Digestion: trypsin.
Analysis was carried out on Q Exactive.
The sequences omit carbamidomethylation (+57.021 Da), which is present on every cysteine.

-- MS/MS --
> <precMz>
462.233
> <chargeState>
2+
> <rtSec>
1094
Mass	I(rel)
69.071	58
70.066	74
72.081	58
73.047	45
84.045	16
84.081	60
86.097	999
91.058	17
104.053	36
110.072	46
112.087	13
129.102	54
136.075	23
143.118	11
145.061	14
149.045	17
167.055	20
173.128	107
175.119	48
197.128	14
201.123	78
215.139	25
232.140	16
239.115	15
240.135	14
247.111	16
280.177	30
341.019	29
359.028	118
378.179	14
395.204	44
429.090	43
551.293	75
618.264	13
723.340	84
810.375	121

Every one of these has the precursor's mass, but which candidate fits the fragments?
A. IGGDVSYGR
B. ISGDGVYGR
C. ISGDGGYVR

Option B: ISGDGVYGR.

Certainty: high
Ions assigned:
y1: 175.119
y2: 232.140
y3: 395.204
y5: 551.293
y7: 723.340
y8: 810.375
b2: 201.123
y3-NH3: 378.179
b3-H2O: 240.135
a2: 173.128
int. SG: 145.061
imm V: 72.081
imm L/I: 86.097
imm R-NH3: 112.087
imm Y: 136.075